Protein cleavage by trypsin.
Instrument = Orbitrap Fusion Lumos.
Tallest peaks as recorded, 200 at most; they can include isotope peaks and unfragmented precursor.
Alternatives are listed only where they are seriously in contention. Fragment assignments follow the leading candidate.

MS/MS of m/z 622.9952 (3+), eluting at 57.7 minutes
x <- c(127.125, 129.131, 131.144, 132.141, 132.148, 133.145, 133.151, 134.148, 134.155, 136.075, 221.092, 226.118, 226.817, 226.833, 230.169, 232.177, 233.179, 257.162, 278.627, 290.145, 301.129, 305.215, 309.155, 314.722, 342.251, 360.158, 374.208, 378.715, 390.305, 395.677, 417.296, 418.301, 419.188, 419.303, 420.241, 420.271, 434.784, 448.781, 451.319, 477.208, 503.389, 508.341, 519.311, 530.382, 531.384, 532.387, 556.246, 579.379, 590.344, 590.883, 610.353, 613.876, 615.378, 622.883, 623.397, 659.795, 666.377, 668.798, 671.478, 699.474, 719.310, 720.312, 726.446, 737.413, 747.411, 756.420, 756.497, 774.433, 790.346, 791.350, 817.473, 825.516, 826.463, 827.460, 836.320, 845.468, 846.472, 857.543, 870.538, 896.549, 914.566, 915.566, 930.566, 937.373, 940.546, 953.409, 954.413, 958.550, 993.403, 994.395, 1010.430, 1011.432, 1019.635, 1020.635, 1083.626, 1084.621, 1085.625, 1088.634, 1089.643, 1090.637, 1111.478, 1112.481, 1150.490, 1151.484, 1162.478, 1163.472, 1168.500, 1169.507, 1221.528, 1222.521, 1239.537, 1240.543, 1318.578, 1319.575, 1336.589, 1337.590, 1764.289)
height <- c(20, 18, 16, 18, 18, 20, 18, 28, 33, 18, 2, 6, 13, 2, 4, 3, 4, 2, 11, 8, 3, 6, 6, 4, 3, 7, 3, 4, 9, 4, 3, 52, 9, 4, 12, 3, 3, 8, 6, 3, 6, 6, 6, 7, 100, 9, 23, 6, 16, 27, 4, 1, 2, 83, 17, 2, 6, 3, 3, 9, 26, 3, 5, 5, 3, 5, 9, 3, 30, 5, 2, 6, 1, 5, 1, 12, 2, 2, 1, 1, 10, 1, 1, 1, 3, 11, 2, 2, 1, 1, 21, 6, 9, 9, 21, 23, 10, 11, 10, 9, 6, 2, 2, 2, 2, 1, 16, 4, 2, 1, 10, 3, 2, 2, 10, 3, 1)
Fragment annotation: [(127.125, "tag reporter"), (129.131, "tag reporter"), (131.144, "tag reporter"), (132.141, "tag reporter"), (132.148, "tag reporter"), (133.145, "tag reporter"), (133.151, "tag reporter"), (134.148, "tag reporter"), (134.155, "tag reporter"), (136.075, "immonium Y"), (221.092, "internal GY"), (226.118, "internal PAG"), (278.627, "y(4)++"), (290.145, "y(2)"), (301.129, "internal YH"), (305.215, "intact tag"), (360.158, "y(5)++"), (390.305, "a(1)"), (395.677, "y(6)++"), (418.301, "b(1)"), (419.188, "y(3)"), (419.303, "b(1) isotope"), (477.208, "y(7)++"), (503.389, "a(2)"), (531.384, "b(2)"), (532.387, "b(2) isotope"), (556.246, "y(4)"), (659.795, "y(12)-H2O++"), (668.798, "y(12)++"), (671.478, "a(4)"), (699.474, "b(4)"), (719.310, "y(5)"), (720.312, "y(5) isotope"), (756.497, "b(5)"), (790.346, "y(6)"), (791.350, "y(6) isotope"), (857.543, "b(6)"), (896.549, "b(7)-H2O"), (914.566, "b(7)"), (915.566, "b(7) isotope"), (953.409, "y(7)"), (954.413, "y(7) isotope"), (993.403, "y(8)-NH3"), (1010.430, "y(8)"), (1011.432, "y(8) isotope"), (1111.478, "y(9)"), (1112.481, "y(9) isotope"), (1150.490, "y(10)-H2O"), (1151.484, "y(10)-H2O isotope"), (1168.500, "y(10)"), (1169.507, "y(10) isotope"), (1221.528, "y(11)-H2O"), (1222.521, "y(11)-H2O isotope"), (1239.537, "y(11)"), (1240.543, "y(11) isotope"), (1318.578, "y(12)-H2O"), (1319.575, "y(12)-H2O isotope"), (1336.589, "y(12)"), (1337.590, "y(12) isotope")]
Candidates:
1. (tmtpro)-LIPAGTGYAYHQ(deam)DR (99%)
Elemental formula: C78[13C]7H128N20[15N]2O25
Error: +2.2 ppm
Matched intensity: 61%